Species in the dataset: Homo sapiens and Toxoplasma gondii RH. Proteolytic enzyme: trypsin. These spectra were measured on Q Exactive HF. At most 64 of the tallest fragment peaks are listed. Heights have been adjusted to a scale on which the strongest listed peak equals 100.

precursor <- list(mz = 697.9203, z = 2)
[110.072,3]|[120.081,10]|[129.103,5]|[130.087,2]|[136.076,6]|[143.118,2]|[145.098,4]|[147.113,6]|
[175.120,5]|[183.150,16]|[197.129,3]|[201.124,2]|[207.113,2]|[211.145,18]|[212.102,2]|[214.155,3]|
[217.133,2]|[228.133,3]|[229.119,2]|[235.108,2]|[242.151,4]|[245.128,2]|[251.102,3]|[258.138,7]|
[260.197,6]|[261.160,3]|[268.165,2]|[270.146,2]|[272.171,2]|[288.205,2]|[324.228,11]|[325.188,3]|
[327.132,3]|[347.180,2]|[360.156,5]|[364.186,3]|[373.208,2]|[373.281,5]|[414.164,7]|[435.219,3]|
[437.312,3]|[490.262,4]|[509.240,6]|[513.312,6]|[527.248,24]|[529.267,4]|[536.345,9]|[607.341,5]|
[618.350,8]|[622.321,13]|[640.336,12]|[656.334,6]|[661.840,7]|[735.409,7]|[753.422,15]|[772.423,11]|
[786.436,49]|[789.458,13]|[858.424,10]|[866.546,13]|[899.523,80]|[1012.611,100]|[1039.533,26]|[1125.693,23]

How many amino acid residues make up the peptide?
A total of 12 residues.

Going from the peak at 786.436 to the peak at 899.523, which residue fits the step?
The step is 113.087; leucine or isoleucine (L/I) has residue mass 113.084 and matches it.

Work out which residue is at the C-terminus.
K, that is, lysine.

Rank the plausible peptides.
TAPLLLSYYLIK
Certainty: firm, 99%
Other contenders: none close

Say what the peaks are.
y1-H2O 129.103 | y1-NH3 130.087 | Y immonium 136.076 | a2 145.098 | y1 147.113 | PL-CO internal 183.150 | LS internal 201.124 | PL internal 211.145 | a3 242.151 | SY internal 251.102 | y2 260.197 | b3 270.146 | PLL internal 324.228 | YY internal 327.132 | LSY internal 364.186 | y3 373.281 | SYY internal 414.164 | PLLL internal 437.312 | LSYY internal 527.248 | y4 536.345 | y6 786.436 | y7 899.523 | y8 1012.611 | y9 1125.693

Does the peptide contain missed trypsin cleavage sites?
None present.